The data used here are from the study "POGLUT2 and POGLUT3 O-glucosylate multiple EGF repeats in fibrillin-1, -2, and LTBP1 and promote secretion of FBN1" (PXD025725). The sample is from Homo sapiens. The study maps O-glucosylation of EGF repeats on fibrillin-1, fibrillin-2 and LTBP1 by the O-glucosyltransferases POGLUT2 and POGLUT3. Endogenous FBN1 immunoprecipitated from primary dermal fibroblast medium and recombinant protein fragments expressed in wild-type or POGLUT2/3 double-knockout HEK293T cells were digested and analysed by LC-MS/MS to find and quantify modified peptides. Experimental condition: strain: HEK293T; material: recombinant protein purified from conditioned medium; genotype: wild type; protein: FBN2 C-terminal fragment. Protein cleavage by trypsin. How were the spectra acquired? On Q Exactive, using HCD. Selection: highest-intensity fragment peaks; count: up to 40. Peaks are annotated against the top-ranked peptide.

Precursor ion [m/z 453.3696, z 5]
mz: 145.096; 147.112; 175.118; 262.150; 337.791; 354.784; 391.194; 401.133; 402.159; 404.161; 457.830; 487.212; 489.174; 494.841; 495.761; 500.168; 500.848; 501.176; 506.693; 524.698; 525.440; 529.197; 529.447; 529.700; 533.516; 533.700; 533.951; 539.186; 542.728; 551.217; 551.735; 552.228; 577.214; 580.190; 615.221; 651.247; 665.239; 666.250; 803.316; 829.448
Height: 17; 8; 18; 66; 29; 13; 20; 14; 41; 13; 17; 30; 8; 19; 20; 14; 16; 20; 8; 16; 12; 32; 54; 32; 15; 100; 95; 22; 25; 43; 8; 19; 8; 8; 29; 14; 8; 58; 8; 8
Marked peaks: none made
Best candidate: none found
Precursor neutral mass: 2261.812 Da